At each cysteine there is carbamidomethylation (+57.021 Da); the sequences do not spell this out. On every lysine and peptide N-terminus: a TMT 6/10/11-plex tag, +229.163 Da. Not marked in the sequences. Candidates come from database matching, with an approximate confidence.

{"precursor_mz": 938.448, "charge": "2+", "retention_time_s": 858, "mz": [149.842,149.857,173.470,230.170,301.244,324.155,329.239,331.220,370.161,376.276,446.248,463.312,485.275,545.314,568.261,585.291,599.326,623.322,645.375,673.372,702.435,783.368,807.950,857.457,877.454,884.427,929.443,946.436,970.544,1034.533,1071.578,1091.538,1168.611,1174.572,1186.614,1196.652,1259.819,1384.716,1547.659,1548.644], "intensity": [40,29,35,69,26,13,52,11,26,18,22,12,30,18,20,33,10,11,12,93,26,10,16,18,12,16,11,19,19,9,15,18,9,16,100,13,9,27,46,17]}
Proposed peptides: {"VPAGCTDYCCSK": "90%"}
Modified residues: only the fixed ones
Bond coverage: 5 of 11
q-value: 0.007
Measured neutral mass: 1874.881 Da
Order not shown by the fragments: P2-D7
Interpreted peaks:
m/z 230.17: tag ion
m/z 301.24: a1
m/z 329.24: b1
m/z 376.28: y1
m/z 463.31: y2
m/z 783.37: y4
m/z 929.44: parent-H2O++
m/z 946.44: y5
m/z 1547.66: y11

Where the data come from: The sample was prepared from Chlamydomonas reinhardtii. Sample details: material: extracellular vesicles from culture medium. Cleaved with trypsin. The peptide ions were fragmented by HCD; the mass spectrometer was Orbitrap Fusion.